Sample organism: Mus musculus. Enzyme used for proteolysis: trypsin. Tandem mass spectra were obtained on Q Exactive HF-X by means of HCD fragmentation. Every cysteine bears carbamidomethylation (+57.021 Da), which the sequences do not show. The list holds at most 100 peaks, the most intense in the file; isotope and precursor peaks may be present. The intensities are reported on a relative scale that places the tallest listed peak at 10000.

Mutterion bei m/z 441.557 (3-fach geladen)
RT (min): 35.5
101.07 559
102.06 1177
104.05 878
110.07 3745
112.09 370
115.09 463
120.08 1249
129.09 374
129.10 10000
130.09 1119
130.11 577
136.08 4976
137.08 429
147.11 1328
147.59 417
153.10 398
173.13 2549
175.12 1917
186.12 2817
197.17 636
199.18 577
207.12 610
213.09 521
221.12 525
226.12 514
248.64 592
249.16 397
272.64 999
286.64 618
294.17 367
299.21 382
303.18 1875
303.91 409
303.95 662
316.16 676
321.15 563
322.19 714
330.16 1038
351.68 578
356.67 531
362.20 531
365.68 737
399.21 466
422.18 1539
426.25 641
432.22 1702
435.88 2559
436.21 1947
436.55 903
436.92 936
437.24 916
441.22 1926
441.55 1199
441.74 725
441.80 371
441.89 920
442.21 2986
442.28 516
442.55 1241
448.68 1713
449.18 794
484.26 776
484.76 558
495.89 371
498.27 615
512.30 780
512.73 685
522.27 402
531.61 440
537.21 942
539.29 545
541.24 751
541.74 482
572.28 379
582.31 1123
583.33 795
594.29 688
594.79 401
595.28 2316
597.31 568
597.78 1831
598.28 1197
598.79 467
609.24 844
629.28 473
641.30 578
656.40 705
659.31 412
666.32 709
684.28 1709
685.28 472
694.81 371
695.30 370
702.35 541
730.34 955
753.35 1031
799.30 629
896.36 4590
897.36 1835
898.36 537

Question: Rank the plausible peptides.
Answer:
- KLGKPDFDCSR, probability 99%

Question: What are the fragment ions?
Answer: 175.12 (y(1)), 422.18 (y(3)), 537.21 (y(4)), 684.28 (y(5)), 799.30 (y(6)), 896.36 (y(7)), 448.68 (y(7)(2+)), 512.73 (y(8)(2+)), 541.24 (y(9)(2+)), 597.78 (y(10)(2+)), 299.21 (b(3)), 435.88 (prec-17(3+)), 112.09 (Imm-R-17), 120.08 (Imm-F), 436.21 (prec-17(3+) M+1), 436.55 (prec-17(3+) M+2), 449.18 (y(7)(2+) M+1), 541.74 (y(9)(2+) M+1), 598.28 (y(10)(2+) M+1), 598.79 (y(10)(2+) M+2), 685.28 (y(5) M+1), 897.36 (y(7) M+1), 898.36 (y(7) M+2)

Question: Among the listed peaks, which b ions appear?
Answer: b3.